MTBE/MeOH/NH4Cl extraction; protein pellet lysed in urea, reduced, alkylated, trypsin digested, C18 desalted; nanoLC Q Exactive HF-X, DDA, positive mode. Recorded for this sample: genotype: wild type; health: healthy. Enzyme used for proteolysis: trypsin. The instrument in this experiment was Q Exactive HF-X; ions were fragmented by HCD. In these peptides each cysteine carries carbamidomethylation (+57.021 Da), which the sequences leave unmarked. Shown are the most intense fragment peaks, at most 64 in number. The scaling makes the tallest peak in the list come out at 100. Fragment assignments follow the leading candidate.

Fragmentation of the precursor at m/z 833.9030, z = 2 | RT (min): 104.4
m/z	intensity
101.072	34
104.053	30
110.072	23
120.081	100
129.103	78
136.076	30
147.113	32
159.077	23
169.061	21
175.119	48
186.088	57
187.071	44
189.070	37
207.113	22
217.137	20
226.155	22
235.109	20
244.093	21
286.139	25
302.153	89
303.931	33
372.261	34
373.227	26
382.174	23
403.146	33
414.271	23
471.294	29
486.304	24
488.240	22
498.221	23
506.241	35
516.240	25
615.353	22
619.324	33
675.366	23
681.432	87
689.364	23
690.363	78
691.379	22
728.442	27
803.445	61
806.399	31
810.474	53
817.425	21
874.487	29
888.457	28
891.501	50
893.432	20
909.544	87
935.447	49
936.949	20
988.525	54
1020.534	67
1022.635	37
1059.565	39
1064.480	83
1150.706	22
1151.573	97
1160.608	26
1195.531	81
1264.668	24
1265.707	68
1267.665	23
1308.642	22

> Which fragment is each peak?
147.113 y1 +K
372.261 y3 +PK
486.304 y4 +N
615.353 y5 +E
728.442 y6 +L
891.501 y7 +Y
1020.534 y8 +E
1151.573 y9 +M
1264.668 y10 +L
187.071 b2 +GE
403.146 b4 +DT
516.240 b5 +L
129.103 y1-H2O
169.061 b2-H2O
498.221 b5-H2O
159.077 a2
488.240 a5
104.053 Imm-M
136.076 Imm-Y

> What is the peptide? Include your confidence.
GEDTLMEYLENPKK (prob. 99%)

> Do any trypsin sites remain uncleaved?
After K13; 1 in total.

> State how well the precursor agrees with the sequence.
The computed m/z is 833.9033; the error is therefore -0.3 ppm.

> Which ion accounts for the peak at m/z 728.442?
m/z 728.442 is due to y6, that is, the last 6 residues (LENPKK), charge 1+.

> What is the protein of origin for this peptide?
Cytochrome c, somatic (Cycs, P62897), residues 61 to 74.